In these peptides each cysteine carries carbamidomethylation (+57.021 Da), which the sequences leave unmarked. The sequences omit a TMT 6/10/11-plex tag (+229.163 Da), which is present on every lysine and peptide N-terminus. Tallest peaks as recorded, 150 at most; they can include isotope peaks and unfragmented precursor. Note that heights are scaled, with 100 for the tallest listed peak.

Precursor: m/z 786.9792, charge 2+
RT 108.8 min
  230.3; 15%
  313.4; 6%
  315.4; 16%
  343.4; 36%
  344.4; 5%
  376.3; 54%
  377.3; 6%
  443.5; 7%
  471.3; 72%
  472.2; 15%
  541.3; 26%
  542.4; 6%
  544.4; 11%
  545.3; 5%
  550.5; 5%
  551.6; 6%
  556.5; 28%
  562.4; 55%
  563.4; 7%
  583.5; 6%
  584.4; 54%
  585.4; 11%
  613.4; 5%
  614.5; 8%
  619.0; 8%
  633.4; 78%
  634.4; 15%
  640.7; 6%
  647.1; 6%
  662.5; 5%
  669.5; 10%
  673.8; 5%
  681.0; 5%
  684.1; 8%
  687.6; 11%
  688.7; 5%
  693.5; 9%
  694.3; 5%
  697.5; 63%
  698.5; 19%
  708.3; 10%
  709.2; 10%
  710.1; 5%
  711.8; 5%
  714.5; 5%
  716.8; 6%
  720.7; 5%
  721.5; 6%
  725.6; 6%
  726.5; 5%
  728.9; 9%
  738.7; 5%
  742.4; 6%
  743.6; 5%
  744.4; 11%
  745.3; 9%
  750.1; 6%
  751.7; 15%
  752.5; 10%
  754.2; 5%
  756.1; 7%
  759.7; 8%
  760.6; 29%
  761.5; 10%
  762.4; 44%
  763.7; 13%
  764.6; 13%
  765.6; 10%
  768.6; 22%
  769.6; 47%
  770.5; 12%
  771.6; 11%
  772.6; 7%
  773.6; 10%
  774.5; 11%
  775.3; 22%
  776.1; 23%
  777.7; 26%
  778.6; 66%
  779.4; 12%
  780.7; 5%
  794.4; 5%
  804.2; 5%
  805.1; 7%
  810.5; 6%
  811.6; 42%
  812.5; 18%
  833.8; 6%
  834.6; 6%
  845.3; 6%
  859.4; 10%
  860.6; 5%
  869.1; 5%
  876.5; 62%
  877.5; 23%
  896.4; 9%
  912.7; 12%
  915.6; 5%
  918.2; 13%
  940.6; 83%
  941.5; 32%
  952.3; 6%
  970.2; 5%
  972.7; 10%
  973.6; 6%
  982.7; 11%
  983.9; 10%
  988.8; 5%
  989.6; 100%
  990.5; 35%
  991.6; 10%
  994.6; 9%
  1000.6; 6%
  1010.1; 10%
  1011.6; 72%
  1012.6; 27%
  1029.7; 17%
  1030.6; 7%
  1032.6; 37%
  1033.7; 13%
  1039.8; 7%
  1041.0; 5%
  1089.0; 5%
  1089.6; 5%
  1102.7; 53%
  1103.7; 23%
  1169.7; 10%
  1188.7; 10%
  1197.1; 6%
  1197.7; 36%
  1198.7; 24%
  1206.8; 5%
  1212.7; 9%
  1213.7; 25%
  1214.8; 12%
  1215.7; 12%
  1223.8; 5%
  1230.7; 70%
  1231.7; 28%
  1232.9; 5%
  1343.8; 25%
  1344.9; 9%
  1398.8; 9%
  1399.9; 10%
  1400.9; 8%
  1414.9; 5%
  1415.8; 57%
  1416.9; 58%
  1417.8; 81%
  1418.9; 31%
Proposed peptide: LQILNEAWK
Assignment confidence: firm, 99%
PTMs: only the fixed ones
Molecular formula: C68[13C]8H123N15[15N]2O18
Theoretical neutral mass: 1571.9441 Da
Error: -0.2 ppm
Intensity explained: 52%
Cleavages seen: 8 of 8
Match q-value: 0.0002
Organism: Homo sapiens
Stretches of unproven order: none
Assignments: y1 376.3, y2 562.4, y3 633.4, y4 762.4, y5 876.5, y6 989.6, y7 1102.7, y8 1230.7, b1 343.4, b2 471.3, b3 584.4, b4 697.5, b5 811.6, b6 940.6, b7 1011.6, b8 1197.7, y2-H2O 544.4, y5-NH3 859.4, y8-H2O 1212.7, y8-NH3 1213.7, b7-NH3 994.6, a1 315.4, a2 443.5, a4 669.5, a8 1169.7, y1 isotope 377.3, b2 isotope 472.2, y2 isotope 563.4, b3 isotope 585.4, y3 isotope 634.4, b4 isotope 698.5, b5 isotope 812.5, y5-NH3 isotope 860.6, y5 isotope 877.5, b6 isotope 941.5, y6 isotope 990.5, b7 isotope 1012.6, y7 isotope 1103.7, b8 isotope 1198.7, y8-NH3 isotope 1214.8, y8 isotope 1231.7

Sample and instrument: organism=Homo sapiens. Sample conditions: material: GFP-trap pulldown from cultured cells; treatment: GFP-trap pull-down; method: TMT 10plex, high-pH fractionated, SPS-MS3, Proteome Discoverer result file. Protein cleavage by trypsin. Peptide fragmentation: CID. Fragment masses are of low resolution, good to about 0.5 m/z.